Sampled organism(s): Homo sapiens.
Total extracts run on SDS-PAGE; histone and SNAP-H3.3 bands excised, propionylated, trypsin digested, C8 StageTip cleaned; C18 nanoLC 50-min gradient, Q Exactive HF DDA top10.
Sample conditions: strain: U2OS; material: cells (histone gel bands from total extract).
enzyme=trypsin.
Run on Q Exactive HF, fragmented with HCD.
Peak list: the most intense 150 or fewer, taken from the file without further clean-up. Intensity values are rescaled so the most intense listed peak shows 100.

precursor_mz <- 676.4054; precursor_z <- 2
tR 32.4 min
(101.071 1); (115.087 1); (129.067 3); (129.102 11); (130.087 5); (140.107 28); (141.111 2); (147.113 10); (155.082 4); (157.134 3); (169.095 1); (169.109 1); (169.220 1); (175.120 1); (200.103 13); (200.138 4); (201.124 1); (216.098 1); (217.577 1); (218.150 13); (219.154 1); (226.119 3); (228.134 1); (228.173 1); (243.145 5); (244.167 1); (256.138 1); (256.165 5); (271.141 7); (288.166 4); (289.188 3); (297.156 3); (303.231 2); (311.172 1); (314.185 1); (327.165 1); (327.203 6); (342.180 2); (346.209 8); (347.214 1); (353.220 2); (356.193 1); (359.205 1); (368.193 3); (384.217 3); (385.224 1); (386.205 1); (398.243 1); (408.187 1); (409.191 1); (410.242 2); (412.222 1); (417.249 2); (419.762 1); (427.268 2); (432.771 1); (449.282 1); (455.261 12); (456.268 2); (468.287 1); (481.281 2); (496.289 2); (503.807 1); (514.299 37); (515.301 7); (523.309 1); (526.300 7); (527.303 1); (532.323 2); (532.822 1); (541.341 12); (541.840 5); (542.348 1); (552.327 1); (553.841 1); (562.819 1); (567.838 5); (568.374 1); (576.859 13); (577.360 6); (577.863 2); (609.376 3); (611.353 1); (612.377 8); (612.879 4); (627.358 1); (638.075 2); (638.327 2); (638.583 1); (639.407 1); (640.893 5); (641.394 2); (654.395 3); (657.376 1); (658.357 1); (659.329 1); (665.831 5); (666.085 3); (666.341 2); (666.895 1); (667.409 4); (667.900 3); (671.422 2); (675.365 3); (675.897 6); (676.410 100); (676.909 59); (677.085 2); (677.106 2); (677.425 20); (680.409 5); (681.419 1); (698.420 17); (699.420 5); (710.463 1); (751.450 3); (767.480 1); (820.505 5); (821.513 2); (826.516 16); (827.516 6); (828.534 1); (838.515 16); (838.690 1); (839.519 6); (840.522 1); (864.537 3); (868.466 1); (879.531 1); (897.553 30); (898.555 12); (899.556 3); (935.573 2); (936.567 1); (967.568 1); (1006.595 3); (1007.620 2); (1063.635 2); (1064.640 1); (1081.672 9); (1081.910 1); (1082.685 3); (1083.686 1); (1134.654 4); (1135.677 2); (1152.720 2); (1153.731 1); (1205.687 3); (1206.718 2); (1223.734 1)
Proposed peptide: AGAAK[Propionyl]AKK[Propionyl]PAGAAK 0.90
Mods: propionylation on K5 and propionylation on K8
Calculated mass: 1350.7983 Da
Mass error: -1.5 ppm
Intensity explained: 77%
Bonds covered: 13 of 13
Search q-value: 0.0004
Protein match: Histone H1.4 (H1-4, P10412)
Location: 123-136
Taxon: Homo sapiens
Observed mass: 1350.796 Da
Stretches of unproven order: none
Peak annotations: a2 (101.071); b2 (129.067); y1-H2O (129.102); y1-NH3 (130.087); y1 (147.113); b3 (200.103); y2-H2O (200.138); y2-NH3 (201.124); y2 (218.150); y2 13C (219.154); internal-PAG (226.119); internal-AK[Propionyl]-CO (228.173); a4 (243.145); internal-AK[Propionyl] (256.165); b4 (271.141); y3 (289.188); internal-PAGA (297.156); internal-AAK[Propionyl] (327.203); y4 (346.209); y4 13C (347.214); internal-K[Propionyl]PA (353.220); internal-PAGAA (368.193); internal-AAK[Propionyl]A (398.243); internal-K[Propionyl]PAG (410.242); y5 (417.249); b8^2+ (419.762); a5 (427.268); y9^2+ (449.282); b5 (455.261); b5 13C (456.268); b9^2+ (468.287); b10^2+ (503.807); y6 (514.299); y6 13C (515.301); b11-H2O^2+ (523.309); b6 (526.300); b6 13C (527.303); b11^2+ (532.323); b11^2+ 13C (532.822); y10^2+ (541.341); y10^2+ 13C (541.840); b12^2+ (567.838); y11^2+ (576.859); y11^2+ 13C (577.360); y11^2+ 13C2 (577.863); y12^2+ (612.377); y12^2+ 13C (612.879); y13^2+ (640.893); y13^2+ 13C (641.394); b7 (654.395); p-NH3^2+ (667.900); p^2+ (676.410); p^2+ 13C (676.909); y7 (698.420); y7 13C (699.420); b8-H2O (820.505); b8-H2O 13C (821.513); y8 (826.516); y8 13C (827.516); b8 (838.515); b8 13C (839.519); b8 13C2 (840.522); y9 (897.553); y9 13C (898.555); y9 13C2 (899.556); b9 (935.573); b11 (1063.635); b11 13C (1064.640); y10 (1081.672); y10 13C (1082.685); y10 13C2 (1083.686); b12 (1134.654); y11-NH3 (1135.677); y11 (1152.720); y11 13C (1153.731); y12-NH3 (1206.718)